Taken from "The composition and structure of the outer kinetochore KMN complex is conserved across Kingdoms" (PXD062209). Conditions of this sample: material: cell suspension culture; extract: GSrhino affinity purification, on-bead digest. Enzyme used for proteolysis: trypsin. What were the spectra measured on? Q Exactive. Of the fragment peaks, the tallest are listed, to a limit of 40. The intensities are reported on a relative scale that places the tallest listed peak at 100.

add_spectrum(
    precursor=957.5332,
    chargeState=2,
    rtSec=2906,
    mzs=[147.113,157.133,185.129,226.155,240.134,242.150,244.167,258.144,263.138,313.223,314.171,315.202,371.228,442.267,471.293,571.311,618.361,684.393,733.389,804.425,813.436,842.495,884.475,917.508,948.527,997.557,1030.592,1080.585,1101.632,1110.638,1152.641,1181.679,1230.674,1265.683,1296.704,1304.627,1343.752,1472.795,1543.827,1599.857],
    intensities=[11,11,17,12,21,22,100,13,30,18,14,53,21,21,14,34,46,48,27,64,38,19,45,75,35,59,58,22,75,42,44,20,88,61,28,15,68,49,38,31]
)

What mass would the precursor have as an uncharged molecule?
The m/z less the proton mass (1.00728), all multiplied by 2, is 1913.052 Da.

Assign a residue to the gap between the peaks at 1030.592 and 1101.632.
The match is alanine (A): gap 71.040, residue mass 71.037.

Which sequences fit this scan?
KELAELEALLADFGVAPK (high, 99%)

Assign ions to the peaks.
y2+ (244.167) | y12+ (1230.674) | y9+ (917.508) | y11+ (1101.632) | y13+ (1343.752) | y8+ (804.425) | b9+ (997.557) | y10+ (1030.592) | y3+ (315.202) | y14+ (1472.795) | b6+ (684.393) | y6+ (618.361) | b8+ (884.475) | b10+ (1110.638) | b7+ (813.436) | y15+ (1543.827) | precursor-H2O++ (948.527) | b5+ (571.311) | b15+ (1599.857) | b12+ (1296.704) | y7+ (733.389) | b3+ (371.228) | b2-H2O+ (240.134) | b4+ (442.267) | b11+ (1181.679) | int. LA (185.129) | y5+ (471.293) | int. ELA (314.171) | b2+ (258.144) | y2-H2O+ (226.155) | int. LA-CO (157.133) | y1+ (147.113)

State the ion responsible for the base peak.
For m/z 244.167, the assignment is y2+: the last 2 residues (PK), charge 1+.

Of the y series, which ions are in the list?
y1, y2, y3, y5, y6, y7, y8, y9, y10, y11, y12, y13, y14 and y15.

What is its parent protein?
Uncharacterized protein (C24_LOCUS8809, A0A5S9X1G7), residues 166 to 183 (other genes whose proteins hold it: 2).

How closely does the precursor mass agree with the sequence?
The error is +0.5 ppm, given a calculated m/z of 957.5328.